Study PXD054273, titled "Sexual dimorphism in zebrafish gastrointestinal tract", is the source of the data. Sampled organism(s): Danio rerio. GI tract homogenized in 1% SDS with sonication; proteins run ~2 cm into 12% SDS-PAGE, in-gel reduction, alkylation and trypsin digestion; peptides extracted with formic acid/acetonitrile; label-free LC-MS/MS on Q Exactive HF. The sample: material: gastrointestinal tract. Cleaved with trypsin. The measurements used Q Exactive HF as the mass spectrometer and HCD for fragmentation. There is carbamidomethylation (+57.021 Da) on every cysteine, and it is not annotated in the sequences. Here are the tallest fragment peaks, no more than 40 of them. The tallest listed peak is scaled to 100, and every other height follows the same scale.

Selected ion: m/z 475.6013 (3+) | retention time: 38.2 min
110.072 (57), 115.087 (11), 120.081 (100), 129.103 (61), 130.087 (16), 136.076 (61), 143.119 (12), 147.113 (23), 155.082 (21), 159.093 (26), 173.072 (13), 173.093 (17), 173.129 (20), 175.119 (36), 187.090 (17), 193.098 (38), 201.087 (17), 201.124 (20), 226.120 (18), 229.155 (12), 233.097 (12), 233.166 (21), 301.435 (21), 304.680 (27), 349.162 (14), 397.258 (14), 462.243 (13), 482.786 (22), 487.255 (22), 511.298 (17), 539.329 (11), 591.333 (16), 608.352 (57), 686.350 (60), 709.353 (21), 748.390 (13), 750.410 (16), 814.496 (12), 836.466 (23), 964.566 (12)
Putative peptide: EAFIKDLPNHLK (secure, 99%)
PTMs: none
Elemental formula: C66H105N17O18
Calculated monoisotopic mass: 1423.7823 Da
Mass error: -0.2 ppm
Explained intensity: 55%
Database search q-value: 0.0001
Organism: Danio rerio
Observed mass: 1423.782 Da
Identified fragments:
  147.113 y1
  397.258 y3
  511.298 y4
  608.352 y5
  304.680 y5²⁺
  836.466 y7
  964.566 y8
  482.786 y8²⁺
  539.329 y9²⁺
  201.087 b2
  129.103 y1-H2O
  130.087 y1-NH3
  591.333 y5-NH3
  686.350 b6-H2O
  173.093 a2
  349.162 int(PNH)
  110.072 imm. H
  120.081 imm. F